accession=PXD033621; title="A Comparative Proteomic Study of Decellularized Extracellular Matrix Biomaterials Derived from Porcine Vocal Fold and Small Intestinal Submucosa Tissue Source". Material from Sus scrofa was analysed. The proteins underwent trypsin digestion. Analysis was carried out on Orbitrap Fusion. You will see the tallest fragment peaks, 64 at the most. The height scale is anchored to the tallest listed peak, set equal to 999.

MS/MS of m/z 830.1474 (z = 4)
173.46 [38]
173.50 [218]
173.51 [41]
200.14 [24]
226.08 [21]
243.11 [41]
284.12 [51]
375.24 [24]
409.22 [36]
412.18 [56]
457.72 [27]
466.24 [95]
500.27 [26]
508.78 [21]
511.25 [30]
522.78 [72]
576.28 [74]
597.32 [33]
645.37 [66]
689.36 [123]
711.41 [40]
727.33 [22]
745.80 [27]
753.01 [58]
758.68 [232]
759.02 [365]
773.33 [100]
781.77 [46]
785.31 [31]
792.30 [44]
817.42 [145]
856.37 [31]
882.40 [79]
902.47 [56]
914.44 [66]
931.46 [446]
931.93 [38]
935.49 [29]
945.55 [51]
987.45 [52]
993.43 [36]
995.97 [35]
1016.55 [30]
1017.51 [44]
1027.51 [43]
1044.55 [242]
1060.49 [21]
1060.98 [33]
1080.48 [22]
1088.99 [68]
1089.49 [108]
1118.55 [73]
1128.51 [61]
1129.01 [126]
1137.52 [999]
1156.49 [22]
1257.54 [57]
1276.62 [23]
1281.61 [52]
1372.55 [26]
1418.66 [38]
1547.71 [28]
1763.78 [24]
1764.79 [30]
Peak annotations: 1137.52 y20^2, 931.46 b8, 759.02 y20^3 isotope, 1044.55 b9, 758.68 y20^3, 817.42 b7, 1129.01 y20-NH3^2, 689.36 b6, 1089.49 y19^2 isotope, 466.24 b8^2, 882.40 y15^2, 576.28 b5, 1118.55 y10, 522.78 b9^2, 1088.99 y19^2, 645.37 y6, 914.44 b8-NH3, 1128.51 y20-H2O^2, 412.18 b4-NH3, 902.47 y8, 987.45 y17-NH3^2, 1281.61 y11, 284.12 internal-PGE, 243.11 internal-QN, 931.93 y16^2, 1418.66 y12, 409.22 b7^2, 995.97 y17^2, 511.25 internal-PGEQV, 1016.55 a9, 1764.79 y15 isotope, 1547.71 y13, 457.72 b8-NH3^2, 375.24 y3, 1763.78 y15, 1080.48 y19-NH3^2, 1060.49 y18^2
Candidate sequences:
  KGNEFLQNIPGEQVSEEHYTDEQGNVVTR (0.99)
PTMs: none
Elemental formula: C141H217N41O52
Share of listed intensity explained: 78%
Bonds covered: 17 of 28
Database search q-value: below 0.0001
Order taken from the database: K1-F5, S15-E16, T20-D21, E22-Q23, G24-V26, V27-R29